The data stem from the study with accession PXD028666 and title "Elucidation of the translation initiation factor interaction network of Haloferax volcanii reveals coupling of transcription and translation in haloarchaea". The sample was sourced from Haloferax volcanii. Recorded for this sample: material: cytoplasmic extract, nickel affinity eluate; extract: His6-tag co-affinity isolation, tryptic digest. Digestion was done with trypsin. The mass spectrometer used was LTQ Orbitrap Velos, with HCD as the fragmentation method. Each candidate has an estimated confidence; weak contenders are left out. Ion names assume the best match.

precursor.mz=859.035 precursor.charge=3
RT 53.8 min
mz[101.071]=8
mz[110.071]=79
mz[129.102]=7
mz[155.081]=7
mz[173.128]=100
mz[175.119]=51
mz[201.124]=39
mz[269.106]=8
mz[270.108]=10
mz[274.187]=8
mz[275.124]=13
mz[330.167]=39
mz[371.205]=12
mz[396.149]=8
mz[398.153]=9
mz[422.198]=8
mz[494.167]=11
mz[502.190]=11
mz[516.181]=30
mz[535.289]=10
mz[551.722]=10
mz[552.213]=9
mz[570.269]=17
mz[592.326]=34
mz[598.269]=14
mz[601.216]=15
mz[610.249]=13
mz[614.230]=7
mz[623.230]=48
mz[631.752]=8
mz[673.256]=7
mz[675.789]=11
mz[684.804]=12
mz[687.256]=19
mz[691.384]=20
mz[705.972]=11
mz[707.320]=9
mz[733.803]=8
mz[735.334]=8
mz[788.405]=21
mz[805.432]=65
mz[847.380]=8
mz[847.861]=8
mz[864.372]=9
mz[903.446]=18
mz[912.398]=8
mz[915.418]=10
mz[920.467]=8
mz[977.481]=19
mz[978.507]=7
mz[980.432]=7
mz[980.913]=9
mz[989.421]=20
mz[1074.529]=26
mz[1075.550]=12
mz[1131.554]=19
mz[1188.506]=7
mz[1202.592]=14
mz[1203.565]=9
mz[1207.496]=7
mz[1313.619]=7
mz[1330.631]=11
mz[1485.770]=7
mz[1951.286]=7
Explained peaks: a2 at 173.128; H immonium at 110.071; y7 at 805.432; y1 at 175.119; b10^2 at 623.230; b3 at 330.167; b2 at 201.124; y5 at 592.326; b8^2 at 516.181; y10 at 1074.529; y7-NH3 at 788.405; y6 at 691.384; y18^2 at 989.421; y9 at 977.481; b11^2 at 687.256; y11 at 1131.554; y8-NH3 at 903.446; a5 at 570.269; b5 at 598.269; y12 at 1202.592; HH internal at 275.124; y3-NH3 at 371.205; y13 at 1330.631; PGD internal at 270.108; y18-NH3^2 at 980.913; b7 at 864.372; y16-NH3^2 at 847.861; MH internal at 269.106; b6 at 735.334; y8 at 920.467; Q immonium at 101.071; y2 at 274.187; y13-NH3 at 1313.619; b10-H2O^2 at 614.230; GP internal at 155.081
Interpretation: TVEMHHEEVDQAGPGDNVGFNVR with a calcium ion in place of two protons (+37.947 Da); the site is not settled
Assignment confidence: very likely
Runners-up: nothing close
Precursor neutral mass: 2574.083 Da